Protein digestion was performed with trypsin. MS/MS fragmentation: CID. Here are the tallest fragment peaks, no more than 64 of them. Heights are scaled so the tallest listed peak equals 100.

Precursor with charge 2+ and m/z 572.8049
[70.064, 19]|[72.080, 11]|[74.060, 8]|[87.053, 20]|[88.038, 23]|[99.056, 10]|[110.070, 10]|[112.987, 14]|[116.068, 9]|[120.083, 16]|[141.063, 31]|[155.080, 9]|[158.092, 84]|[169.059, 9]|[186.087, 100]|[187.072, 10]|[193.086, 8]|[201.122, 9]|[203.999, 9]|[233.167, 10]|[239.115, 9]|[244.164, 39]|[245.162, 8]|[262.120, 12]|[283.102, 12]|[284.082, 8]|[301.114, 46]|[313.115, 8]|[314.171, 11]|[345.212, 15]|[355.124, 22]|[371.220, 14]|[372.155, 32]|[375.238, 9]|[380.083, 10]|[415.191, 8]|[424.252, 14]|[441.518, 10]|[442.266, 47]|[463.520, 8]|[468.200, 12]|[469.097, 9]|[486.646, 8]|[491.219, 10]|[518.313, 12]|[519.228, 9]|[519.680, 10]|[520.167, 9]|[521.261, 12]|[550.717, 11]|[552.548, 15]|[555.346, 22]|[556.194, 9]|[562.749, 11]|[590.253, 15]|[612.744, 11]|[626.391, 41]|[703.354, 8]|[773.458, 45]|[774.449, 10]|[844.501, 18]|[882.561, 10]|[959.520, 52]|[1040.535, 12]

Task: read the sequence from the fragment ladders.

Precursor: m/z 572.8049; charge: 2+; neutral mass: 1143.595 Da.

y-ion ladder, read starting at the C-terminus, from H2O plus a proton (19.018):
y2 244.164: +225.146 = a gap consistent with K + P
y3 345.212: +101.048 = T
y4 442.266: +97.054 = P
y5 555.346: +113.080 = L/I
y6 626.391: +71.045 = A
y7 773.458: +147.067 = F
y8 844.501: +71.043 = A
y9 959.520: +115.019 = D
From the last y ion to the whole peptide (MH+): 185.08 = a gap consistent with A + N, or G + Q

b series (read from the N-terminus; start 1.007, a proton):
b2 186.087: +185.080 = a gap consistent with A + N, or G + Q
b3 301.114: +115.027 = D
b4 372.155: +71.041 = A
b5 519.228: +147.073 = F
b6 590.253: +71.025 = A
b7 703.354: +113.101 = L/I

These singly charged ions give only part of the sequence: [gap 185.080]DAFALPT[gap 225.146]. Any L could be I.

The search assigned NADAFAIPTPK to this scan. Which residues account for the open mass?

185.080 = NA (calculated 185.080)
225.146 = PK (calculated 225.148)
Peptide mass: 1143.592 Da (calculated).

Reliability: 99%
What each peak is: {"y2": 244.16, "y3": 345.21, "y4": 442.27, "y5": 555.35, "y6": 626.39, "y7": 773.46, "y8": 844.50, "y9": 959.52, "b2": 186.09, "b3": 301.11, "b4": 372.16, "b5": 519.23, "b6": 590.25, "b7": 703.35, "y4-H2O": 424.25, "b2-NH3": 169.06, "b3-H2O": 283.10, "b3-NH3": 284.08, "b4-NH3": 355.12, "a2": 158.09, "int(AD)": 187.07, "immonium P": 70.06, "immonium T": 74.06, "immonium F": 120.08}